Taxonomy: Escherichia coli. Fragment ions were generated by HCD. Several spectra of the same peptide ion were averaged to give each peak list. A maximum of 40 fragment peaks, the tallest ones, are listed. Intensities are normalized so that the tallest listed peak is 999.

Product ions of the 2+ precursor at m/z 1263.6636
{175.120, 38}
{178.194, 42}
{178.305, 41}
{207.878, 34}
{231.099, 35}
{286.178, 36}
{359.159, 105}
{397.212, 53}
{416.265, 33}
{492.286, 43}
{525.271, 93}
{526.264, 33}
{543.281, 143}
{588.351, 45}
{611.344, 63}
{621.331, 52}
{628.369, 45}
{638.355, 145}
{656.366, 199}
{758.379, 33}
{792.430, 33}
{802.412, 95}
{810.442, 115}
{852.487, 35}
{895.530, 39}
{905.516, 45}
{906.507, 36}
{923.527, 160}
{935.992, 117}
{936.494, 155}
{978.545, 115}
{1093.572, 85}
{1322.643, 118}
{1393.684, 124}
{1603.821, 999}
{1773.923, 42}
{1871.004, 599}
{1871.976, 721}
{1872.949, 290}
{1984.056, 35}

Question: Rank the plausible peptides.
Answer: ALTEQLPGIPIAGGDDFGSVTAGLAR, probability 99%

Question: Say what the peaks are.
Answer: 175.120 (y1), 231.099 (TE internal), 286.178 (b3), 359.159 (TEQ internal), 397.212 (b4-H2O), 416.265 (y4), 525.271 (b5-H2O), 543.281 (b5), 588.351 (y6), 628.369 (a6), 638.355 (b6-H2O), 656.366 (b6), 792.430 (b8-H2O), 802.412 (y17^2), 810.442 (b8), 895.530 (a9), 905.516 (b9-H2O), 906.507 (b9-NH3), 923.527 (b9), 935.992 (y20^2), 936.494 (y20^2 13C), 978.545 (y10), 1093.572 (y11), 1322.643 (y14), 1393.684 (y15), 1603.821 (y17), 1773.923 (y19), 1984.056 (y21)

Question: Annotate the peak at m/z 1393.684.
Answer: The ion observed at m/z 1393.684 is y15. It represents the last 15 residues (AGGDDFGSVTAGLAR), charge 1+.

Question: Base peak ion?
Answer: The signal at m/z 1603.821 is annotated y17: the last 17 residues (PIAGGDDFGSVTAGLAR), charge 1+.

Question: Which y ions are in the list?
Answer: y1, y4, y6, y10, y11, y14, y15, y17, y19, y20 and y21.

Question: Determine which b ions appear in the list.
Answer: b3, b5, b6, b8 and b9.